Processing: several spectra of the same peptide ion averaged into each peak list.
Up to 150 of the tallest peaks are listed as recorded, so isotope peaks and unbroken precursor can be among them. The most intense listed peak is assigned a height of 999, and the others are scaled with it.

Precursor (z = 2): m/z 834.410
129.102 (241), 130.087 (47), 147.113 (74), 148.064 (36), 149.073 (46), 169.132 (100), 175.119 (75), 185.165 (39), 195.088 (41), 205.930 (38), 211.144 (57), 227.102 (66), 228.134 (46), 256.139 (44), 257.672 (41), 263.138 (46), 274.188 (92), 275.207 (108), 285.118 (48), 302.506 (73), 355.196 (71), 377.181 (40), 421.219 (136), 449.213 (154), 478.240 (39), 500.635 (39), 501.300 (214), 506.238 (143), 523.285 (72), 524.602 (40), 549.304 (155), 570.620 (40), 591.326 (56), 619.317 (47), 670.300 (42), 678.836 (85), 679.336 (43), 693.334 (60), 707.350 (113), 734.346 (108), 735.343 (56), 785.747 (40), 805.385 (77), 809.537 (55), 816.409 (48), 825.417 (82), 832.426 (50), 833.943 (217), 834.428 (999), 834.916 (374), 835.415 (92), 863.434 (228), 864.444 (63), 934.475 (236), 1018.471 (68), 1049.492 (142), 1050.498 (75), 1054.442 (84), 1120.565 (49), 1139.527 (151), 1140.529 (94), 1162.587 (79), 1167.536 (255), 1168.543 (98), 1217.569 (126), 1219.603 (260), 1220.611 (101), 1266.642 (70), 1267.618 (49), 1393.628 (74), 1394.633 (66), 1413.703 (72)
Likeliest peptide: Q[-17.0265]TVHGLDAPGQFSTAR [strong]
Modified residues: cyclisation to pyroglutamate on Q1 | Theoretical neutral mass: 1666.8063 Da | Bond coverage: 7 of 15 | Protein match: D-alanyl-D-alanine carboxypeptidase DacC (dacC, P08506) | Residues: 170-185 | Species: Escherichia coli | Stretches of unproven order: Q1-V3, P9-A15
Fragment assignments:
175.119: y1
421.219: a4
449.213: b4
478.240: a5
506.238: b5
591.326: a6
619.317: b6
678.836: y13²⁺
679.336: y13²⁺+i
734.346: b7
735.343: b7+i
805.385: b8
863.434: y8
864.444: y8+i
934.475: y9
1049.492: y10
1050.498: y10+i
1162.587: y11
1217.569: b12-NH3
1219.603: y12
1220.611: y12+i

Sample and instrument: Sample organism: Escherichia coli. Spectra were acquired by HCD fragmentation.